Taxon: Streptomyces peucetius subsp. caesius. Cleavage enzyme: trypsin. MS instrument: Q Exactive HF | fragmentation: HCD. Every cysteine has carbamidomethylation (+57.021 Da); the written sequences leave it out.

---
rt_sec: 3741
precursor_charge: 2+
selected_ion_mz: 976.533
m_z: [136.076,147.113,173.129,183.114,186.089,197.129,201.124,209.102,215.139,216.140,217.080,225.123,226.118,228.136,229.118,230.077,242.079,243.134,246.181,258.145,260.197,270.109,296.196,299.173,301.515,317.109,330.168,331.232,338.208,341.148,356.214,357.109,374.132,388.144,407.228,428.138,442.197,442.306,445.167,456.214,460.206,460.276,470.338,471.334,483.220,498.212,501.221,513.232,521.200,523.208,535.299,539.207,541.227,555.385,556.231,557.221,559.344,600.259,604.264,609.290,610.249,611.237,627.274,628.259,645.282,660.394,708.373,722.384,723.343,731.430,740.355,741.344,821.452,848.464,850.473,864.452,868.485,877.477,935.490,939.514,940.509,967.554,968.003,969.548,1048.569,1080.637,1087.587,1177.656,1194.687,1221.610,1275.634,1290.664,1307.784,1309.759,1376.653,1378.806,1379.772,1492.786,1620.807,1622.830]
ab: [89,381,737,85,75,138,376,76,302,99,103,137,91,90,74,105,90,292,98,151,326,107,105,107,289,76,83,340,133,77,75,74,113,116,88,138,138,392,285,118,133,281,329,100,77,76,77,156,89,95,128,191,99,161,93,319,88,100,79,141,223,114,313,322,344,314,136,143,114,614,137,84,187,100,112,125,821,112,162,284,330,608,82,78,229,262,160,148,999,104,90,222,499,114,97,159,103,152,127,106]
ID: SLGSDNAINIVHATVEALK - 0.99
PTMs: none; Theoretical neutral mass: 1951.0375 Da; Backbone bonds with an ion: 16 of 18; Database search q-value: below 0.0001
Labelled peaks: 1194.687 y11; 868.485 y8; 173.129 a2; 731.430 y7; 967.554 y9; 1307.784 y12; 147.113 y1; 201.124 b2; 645.282 b7; 331.232 y3; 260.197 y2; 628.259 b7-NH3; 557.221 b6-NH3; 660.394 y6; 627.274 b7-H2O; 460.276 y4; 1080.637 y10; 1378.806 y13; 1492.786 b15; 258.145 b3; 1177.656 y11-NH3; 442.197 b5-H2O; 740.355 b8-H2O; 460.206 b5; 388.144 internal SDNA; 374.132 internal GSDN; 850.473 y8-H2O; 299.173 internal NAI; 230.077 internal DN; 1221.610 b12; 556.231 b6-H2O; 228.136 internal IN; 1275.634 b13-NH3; 559.344 y5; 183.114 b2-H2O; 741.344 b8-NH3; 330.168 internal TVE; 968.003 p-NH3^2+; 317.109 internal SDN; 209.102 internal HA; 186.089 internal NA; 229.118 internal VE